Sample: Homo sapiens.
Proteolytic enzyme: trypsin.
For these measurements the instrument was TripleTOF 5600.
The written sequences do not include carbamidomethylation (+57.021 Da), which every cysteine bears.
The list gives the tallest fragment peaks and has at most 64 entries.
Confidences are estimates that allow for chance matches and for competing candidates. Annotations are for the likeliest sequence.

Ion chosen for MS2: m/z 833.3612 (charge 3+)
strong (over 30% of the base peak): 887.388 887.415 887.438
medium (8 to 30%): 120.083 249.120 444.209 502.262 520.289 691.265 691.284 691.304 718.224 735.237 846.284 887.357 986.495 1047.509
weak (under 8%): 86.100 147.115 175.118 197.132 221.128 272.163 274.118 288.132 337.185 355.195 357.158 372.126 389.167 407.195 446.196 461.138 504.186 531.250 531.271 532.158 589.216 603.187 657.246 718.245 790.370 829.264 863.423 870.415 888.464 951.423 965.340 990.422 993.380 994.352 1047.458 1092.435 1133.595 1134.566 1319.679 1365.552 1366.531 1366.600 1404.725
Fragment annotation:
175.118  y1 +R
531.271  y5
691.304  y6 +C
790.370  y7 +V
887.415  y8 +P
444.209  y8^2+
986.495  y9 +V
249.120  b2 +TF
407.195  b4 +TG
1365.552  b12
502.262  b5-H2O
221.128  a2
272.163  int. TGL
357.158  int. PVC
120.083  immonium F
Possible identities:
1. TFTGLPCNCADQFVPVCGQNGR [fairly high, 90%]
Elemental formula: C104H160N32O34S3
Calculated mass: 2497.0937 Da
Matched intensity: 35%
Backbone bonds with an ion: 9 of 21
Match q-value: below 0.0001
Protein: Reversion-inducing cysteine-rich protein with Kazal motifs (RECK, O95980)
Location: 627-648
Observed mass: 2497.062 Da